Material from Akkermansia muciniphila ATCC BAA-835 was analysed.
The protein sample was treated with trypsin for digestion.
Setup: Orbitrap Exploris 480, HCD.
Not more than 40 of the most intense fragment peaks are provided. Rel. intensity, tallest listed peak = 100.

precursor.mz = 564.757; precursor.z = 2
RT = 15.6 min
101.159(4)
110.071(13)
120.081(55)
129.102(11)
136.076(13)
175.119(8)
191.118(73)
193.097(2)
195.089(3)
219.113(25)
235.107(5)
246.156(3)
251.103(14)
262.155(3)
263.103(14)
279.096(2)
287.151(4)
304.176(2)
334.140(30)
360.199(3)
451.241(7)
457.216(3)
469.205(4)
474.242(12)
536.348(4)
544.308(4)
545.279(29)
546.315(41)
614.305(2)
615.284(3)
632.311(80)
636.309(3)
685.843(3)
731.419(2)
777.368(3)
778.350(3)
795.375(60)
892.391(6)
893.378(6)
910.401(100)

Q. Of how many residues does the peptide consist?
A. Residue count: 10.

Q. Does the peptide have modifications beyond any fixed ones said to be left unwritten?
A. None.

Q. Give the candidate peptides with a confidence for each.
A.
* AFDYSANNAR [very strong]

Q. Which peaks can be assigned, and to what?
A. 120.081 Imm-F, 136.076 Imm-Y, 175.119 y1, 191.118 a2, 219.113 b2, 235.107 internal FD-28, 246.156 y2, 251.103 internal YS, 263.103 internal FD, 279.096 internal DY, 334.140 b3, 360.199 y3, 457.216 y4-17, 474.242 y4, 545.279 y5, 614.305 y6-18, 615.284 y6-17, 632.311 y6, 777.368 y7-18, 778.350 y7-17, 795.375 y7, 892.391 y8-18, 893.378 y8-17, 910.401 y8

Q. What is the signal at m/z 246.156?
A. Peak m/z 246.156 -> y2: the last 2 residues (AR), charge 1+.